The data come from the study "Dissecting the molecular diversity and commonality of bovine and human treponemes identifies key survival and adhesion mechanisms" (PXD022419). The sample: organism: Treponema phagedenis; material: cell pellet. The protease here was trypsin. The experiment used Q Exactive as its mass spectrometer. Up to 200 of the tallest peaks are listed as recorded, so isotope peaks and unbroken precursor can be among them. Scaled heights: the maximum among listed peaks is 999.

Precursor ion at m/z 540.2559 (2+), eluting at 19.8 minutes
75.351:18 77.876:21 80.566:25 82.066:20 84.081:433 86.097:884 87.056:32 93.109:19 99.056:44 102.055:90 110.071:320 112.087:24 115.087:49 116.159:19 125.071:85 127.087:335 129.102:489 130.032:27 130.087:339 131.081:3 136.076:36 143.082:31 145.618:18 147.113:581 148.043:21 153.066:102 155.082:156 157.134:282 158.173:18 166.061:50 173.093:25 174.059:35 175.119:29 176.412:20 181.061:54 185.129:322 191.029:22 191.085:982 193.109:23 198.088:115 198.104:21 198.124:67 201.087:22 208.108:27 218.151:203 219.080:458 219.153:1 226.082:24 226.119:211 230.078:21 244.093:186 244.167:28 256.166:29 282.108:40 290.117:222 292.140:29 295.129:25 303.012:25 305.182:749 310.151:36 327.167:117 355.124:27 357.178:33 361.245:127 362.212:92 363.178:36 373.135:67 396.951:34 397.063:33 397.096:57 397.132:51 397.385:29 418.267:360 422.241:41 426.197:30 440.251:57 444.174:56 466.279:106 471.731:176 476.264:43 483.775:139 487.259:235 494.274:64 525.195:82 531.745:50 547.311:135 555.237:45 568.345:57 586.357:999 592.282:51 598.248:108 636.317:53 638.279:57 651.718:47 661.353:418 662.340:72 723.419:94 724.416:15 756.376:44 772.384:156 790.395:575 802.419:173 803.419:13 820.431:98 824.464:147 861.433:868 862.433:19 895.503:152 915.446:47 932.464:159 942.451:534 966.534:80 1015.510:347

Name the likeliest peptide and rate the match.
M(ox)AAENEISAK
Confidence in the match: very high

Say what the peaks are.
| m/z | ion |
|---|---|
| 191.085 | a2 |
| 86.097 | Imm-L/I |
| 861.433 | y8 |
| 305.182 | y3 |
| 147.113 | y1 |
| 790.395 | y7 |
| 129.102 | y1-H2O |
| 219.080 | b2 |
| 84.081 | Imm-K-NH3 |
| 661.353 | y6 |
| 418.267 | y4 |
| 130.087 | y1-NH3 |
| 290.117 | b3 |
| 226.119 | b3-CH4SO |
| 218.151 | y2 |
| 244.093 | int(EN) |
| 932.464 | y9 |
| 772.384 | y7-H2O |
| 155.082 | b2-CH4SO |
| 547.311 | y5 |
| 598.248 | b6-CH4SO |
| 102.055 | Imm-E |
| 373.135 | int(ENE) |
| 444.174 | int(AENE) |
| 531.745 | prec-NH3++ |
| 115.087 | int(AA-CO) |
| 915.446 | y9-NH3 |
| 357.178 | int(NEI) |
| 87.056 | Imm-N |
| 143.082 | int(AA) |
| 355.124 | int(ENE-H2O) |
| 173.093 | int(AE-CO) |
| 226.082 | int(EN-H2O) |
| 201.087 | int(AE) |
| 862.433 | y8 M+1 |
| 219.153 | y2 M+1 |
Another precursor seems to contribute: LAATHPQTIK (2+, m/z 540.31): b2 185.129, b3 256.166, y3 361.245, b5 494.274, y5 586.357, y6 723.419, b8 820.431, y7 824.464, y8 895.503, y9 966.534